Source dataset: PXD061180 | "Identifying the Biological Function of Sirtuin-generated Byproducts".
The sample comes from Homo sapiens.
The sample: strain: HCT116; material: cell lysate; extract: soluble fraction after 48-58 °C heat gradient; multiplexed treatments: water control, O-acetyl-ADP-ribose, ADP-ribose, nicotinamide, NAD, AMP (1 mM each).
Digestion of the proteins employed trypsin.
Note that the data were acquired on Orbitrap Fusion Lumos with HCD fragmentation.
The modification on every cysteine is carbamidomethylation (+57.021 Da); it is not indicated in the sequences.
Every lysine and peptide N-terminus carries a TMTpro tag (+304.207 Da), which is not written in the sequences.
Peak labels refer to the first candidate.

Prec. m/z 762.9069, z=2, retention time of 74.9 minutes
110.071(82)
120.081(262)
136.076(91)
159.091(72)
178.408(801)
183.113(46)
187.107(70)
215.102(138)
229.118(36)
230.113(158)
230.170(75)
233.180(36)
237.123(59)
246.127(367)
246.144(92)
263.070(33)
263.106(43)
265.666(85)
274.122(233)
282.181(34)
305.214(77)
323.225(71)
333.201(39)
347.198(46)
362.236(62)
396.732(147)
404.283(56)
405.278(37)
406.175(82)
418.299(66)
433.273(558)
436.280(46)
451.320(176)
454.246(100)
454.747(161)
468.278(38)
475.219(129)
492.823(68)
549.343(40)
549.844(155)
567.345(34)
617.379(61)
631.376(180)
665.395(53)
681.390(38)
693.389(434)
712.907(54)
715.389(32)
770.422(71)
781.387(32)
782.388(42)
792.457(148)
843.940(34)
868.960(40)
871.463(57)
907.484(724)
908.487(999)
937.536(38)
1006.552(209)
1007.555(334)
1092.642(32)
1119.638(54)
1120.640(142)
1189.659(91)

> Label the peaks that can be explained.
ion	m/z
y2+ +LN	246.144
y3+ +C	406.175
b1+ +G	362.236
b2+ +A	433.273
b4+ +PY	693.389
b5+ +V	792.457
b6+ +D	907.484
b7+ +V	1006.552
b8+ +I	1119.638
y2-NH3+	229.118
a2+	405.278
a4+	665.395
int. PYVD	475.219
imm. Y	136.076
intact tag	305.214

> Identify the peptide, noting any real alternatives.
GAPYVDVICLN
Match confidence: almost certain
Other candidates: -